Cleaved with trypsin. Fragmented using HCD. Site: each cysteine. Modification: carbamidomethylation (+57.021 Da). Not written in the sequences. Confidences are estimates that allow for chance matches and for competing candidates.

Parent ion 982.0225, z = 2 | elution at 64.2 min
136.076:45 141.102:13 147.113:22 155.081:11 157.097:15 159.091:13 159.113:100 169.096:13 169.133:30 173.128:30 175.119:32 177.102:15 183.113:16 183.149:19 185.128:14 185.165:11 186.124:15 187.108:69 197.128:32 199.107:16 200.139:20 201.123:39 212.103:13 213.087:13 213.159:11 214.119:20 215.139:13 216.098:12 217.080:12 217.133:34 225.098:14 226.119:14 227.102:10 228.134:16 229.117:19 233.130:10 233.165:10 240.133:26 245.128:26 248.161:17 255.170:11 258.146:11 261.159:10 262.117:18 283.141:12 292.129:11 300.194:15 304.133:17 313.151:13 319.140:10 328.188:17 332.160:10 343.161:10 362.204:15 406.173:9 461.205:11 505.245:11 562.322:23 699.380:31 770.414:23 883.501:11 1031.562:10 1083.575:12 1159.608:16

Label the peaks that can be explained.
mz,ion
147.113,y1
248.161,y2
362.204,y3
562.322,y5
699.380,y6
770.414,y7
883.501,y8
1159.608,y10
187.108,b2
300.194,b3
169.096,b2-18
159.113,a2
240.133,LSG-18 internal
258.146,LSG internal
292.129,SGF internal
319.140,GFN internal
343.161,NVE internal
406.173,SGFN internal

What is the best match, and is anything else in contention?
SVLSGFNVEFLAHSLNTK, 99%

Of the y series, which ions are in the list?
y1, y2, y3, y5, y6, y7, y8 and y10.